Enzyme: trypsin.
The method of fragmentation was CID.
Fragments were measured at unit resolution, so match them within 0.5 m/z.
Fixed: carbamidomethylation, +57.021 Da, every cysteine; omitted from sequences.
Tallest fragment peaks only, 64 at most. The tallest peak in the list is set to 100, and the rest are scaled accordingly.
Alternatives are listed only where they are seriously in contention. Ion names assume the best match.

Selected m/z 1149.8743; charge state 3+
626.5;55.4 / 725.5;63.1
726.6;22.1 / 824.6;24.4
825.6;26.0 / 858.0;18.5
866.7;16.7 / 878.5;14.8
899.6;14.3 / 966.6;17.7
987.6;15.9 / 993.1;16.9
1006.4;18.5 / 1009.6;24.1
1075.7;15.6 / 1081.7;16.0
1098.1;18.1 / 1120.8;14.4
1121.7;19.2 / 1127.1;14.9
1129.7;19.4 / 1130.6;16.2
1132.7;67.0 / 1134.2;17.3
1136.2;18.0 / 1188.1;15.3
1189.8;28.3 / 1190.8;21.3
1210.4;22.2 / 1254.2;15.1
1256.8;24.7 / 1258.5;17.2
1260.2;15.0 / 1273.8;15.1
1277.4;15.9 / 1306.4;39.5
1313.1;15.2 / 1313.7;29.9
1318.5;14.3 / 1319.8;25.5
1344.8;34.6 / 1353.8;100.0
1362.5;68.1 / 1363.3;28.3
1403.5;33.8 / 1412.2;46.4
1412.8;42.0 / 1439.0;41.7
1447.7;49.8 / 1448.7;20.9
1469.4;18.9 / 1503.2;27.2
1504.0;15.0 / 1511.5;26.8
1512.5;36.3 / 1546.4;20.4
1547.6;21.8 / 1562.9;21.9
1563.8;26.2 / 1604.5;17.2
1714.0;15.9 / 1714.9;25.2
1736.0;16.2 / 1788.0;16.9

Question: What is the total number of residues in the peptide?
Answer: The peptide has 31 residues.

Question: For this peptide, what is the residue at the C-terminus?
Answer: Lysine [K].

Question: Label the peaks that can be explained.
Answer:
m/z 626.5: y6
m/z 725.5: y7
m/z 726.6: y7 isotope
m/z 824.6: y8
m/z 966.6: b9
m/z 987.6: y9
m/z 1006.4: y18^2+
m/z 1081.7: b10
m/z 1189.8: y11
m/z 1190.8: y11 isotope
m/z 1362.5: b24^2+
m/z 1511.5: b27^2+
m/z 1562.9: y14
m/z 1563.8: y14 isotope
m/z 1714.0: b15

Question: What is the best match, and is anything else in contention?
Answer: VDLDTHAITDQIDYLTADEEDSYVVAQANSK(+8.01)
Reliability: 99%

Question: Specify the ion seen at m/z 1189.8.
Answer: You are looking at y11 at m/z 1189.8, which corresponds to the last 11 residues (DSYVVAQANSK), charge 1+.

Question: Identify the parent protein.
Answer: DNA-directed RNA polymerase subunit beta (rpoB, A6QEJ4), residues 549 to 579.